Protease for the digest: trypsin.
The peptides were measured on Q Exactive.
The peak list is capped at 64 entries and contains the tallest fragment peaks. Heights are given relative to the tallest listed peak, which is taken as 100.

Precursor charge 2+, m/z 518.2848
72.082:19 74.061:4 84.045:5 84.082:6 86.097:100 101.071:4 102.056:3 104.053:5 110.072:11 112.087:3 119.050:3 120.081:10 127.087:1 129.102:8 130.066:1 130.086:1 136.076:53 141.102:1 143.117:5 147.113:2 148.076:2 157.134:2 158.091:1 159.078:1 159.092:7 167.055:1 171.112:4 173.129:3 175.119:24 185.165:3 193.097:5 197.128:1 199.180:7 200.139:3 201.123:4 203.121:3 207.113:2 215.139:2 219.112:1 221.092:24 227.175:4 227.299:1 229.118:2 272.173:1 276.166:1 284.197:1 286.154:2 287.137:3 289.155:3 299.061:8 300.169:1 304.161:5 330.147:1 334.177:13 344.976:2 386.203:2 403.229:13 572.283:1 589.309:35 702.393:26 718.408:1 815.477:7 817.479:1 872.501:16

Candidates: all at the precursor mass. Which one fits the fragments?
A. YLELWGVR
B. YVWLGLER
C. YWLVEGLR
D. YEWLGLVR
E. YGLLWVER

E

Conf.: almost certain, 99%
Annotation: 86.097: imm L/I, 136.076: imm Y, 589.309: y4, 702.393: y5, 175.119: y1, 221.092: b2, 72.082: imm V, 872.501: y7, 403.229: y3, 334.177: b3, 159.092: imm W, 199.180: internal-LL-CO, 815.477: y6, 143.117: internal-GL-CO, 193.097: a2, 84.045: imm E-H2O, 304.161: y2, 227.175: internal-LL, 171.112: internal-GL, 201.123: internal-VE-CO, 102.056: imm E, 287.137: y2-NH3, 112.087: imm R-NH3, 386.203: y3-NH3, 286.154: y2-H2O, 229.118: internal-VE, 300.169: internal-LW, 284.197: internal-GLL, 158.091: y1-NH3, 272.173: internal-LW-CO, 572.283: y4-NH3